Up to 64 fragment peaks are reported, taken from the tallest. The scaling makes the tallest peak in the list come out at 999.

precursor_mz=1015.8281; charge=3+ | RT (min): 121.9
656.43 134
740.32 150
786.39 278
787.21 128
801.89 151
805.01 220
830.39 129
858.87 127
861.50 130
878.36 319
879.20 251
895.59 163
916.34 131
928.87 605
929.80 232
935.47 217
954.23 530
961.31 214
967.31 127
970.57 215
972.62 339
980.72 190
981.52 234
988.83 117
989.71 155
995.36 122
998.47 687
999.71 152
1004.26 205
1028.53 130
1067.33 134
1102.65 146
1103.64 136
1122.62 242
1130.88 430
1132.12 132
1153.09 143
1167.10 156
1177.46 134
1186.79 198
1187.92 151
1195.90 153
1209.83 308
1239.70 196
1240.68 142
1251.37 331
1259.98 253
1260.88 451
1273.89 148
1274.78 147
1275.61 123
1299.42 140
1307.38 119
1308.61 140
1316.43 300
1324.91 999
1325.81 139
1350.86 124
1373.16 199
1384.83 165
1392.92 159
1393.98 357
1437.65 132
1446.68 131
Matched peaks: 786.39 -> y6, 1102.65 -> y9, 1239.70 -> y10, 805.01 -> y13²⁺, 878.36 -> y14²⁺, 1067.33 -> y17²⁺, 1195.90 -> y19²⁺, 1324.91 -> y21²⁺, 1392.92 -> y22²⁺, 928.87 -> y22³⁺, 656.43 -> b5, 1177.46 -> b9, 1437.65 -> b11, 972.62 -> b15²⁺, 1130.88 -> b18²⁺, 1316.43 -> b21²⁺, 787.21 -> y6 isotope, 1240.68 -> y10 isotope
Match: FNK(+8)EEQETYLFLQQHNSDWANIFK(+8)
Match confidence: secure, 99%
Alternatives: nothing close
Chemical formula: C127[13C]12H197N31[15N]4O42 | Theoretical neutral mass: 3044.4639 Da | Error: -0.5 ppm | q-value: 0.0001 | Species: Staphylococcus aureus | Residues whose order the peaks leave open: F1-N2, Q6-E7, T8-Y9, L12-Q14, N16-D18, W19-N21, I22-K24

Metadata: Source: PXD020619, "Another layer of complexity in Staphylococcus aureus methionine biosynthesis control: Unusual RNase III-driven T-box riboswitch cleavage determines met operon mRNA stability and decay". The material is from Staphylococcus aureus subsp. aureus str. Newman. Digest: trypsin. Fragmentation used: CID. Low-resolution MS/MS; allow 0.5 m/z on fragment masses.